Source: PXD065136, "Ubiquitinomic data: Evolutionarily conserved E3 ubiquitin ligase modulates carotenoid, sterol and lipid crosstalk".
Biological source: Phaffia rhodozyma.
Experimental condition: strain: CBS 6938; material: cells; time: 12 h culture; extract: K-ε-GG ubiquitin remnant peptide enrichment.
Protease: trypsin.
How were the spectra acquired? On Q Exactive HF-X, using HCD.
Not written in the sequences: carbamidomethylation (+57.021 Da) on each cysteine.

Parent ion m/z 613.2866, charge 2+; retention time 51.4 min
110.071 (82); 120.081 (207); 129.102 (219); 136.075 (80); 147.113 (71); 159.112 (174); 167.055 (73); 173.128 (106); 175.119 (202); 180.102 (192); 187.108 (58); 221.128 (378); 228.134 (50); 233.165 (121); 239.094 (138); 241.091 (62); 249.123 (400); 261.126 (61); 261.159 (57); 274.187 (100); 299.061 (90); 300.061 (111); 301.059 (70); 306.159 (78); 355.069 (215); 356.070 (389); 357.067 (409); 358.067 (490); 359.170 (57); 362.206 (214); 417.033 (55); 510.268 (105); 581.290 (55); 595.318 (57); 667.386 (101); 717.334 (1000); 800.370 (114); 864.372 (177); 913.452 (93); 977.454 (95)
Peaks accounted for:
y1: 175.119
y2: 306.159
y6: 717.334
y6 2+: 359.170
y7: 864.372
y8: 977.454
b2: 249.123
b3: 362.206
y7-CH4SO: 800.370
y8-CH4SO: 913.452
a2: 221.128
prec-CH4SO 2+: 581.290
internal-FI-CO: 233.165
internal-IM(+15.99): 261.126
internal-FI: 261.159
imm F: 120.081
Proposed sequence: TFIM(+15.99)PGQEMR 98%
Modifications: oxidation on M4
Formula: C52H84N14O16S2
Monoisotopic mass: 1224.5631 Da
Error: -3.6 ppm
Share of listed intensity explained: 49%
Cleavages seen: 5 of 9
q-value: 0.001
Protein match: Glutamate--tRNA ligase, mitochondrial (A0A0F7SPN7)
Position in protein: 875-884
Order taken from the database: T1-F2, P5-E8